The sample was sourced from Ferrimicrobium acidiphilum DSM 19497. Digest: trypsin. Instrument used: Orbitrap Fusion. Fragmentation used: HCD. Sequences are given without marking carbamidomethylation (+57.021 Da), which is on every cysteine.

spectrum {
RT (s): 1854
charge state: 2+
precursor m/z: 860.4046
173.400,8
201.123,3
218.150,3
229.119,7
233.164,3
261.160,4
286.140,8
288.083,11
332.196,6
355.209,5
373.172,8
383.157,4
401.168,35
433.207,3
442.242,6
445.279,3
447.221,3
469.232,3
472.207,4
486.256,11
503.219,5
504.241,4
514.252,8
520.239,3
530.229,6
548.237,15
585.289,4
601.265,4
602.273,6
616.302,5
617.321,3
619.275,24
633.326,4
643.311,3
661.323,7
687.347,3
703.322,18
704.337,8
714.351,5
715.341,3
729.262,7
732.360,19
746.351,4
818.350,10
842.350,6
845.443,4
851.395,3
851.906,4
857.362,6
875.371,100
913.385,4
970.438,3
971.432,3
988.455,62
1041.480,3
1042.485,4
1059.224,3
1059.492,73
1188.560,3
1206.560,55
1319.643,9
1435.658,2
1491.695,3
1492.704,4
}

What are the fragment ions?
201.12 a2; 218.15 y2; 229.12 b2; 233.16 LF-28 internal; 261.16 LF internal; 286.14 b3; 288.08 DGD internal; 332.20 LFA internal; 355.21 y3; 373.17 a4; 383.16 b4-18; 401.17 b4; 433.21 GDLF internal; 442.24 y4; 445.28 LFAI internal; 486.26 a5; 514.25 b5; 602.27 y5; 633.33 a6; 643.31 b6-18; 661.32 b6; 703.32 y6; 714.35 b7-18; 732.36 b7; 746.35 y14^2; 818.35 y7; 845.44 b8; 851.40 p-18^2; 857.36 y8-18; 875.37 y8; 970.44 y9-18; 971.43 y9-17; 988.46 y9; 1041.48 y10-18; 1059.49 y10; 1188.56 y11-18; 1206.56 y11; 1319.64 y12; 1491.70 y14; 1492.70 y14 M+1

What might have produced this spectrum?
IDGDLFAIGDTCSHAK - high, 99%

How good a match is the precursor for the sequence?
+0.7 ppm, based on a calculated m/z of 860.4040.

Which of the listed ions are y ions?
y2, y3, y4, y5, y6, y7, y8, y9, y10, y11, y12 and y14.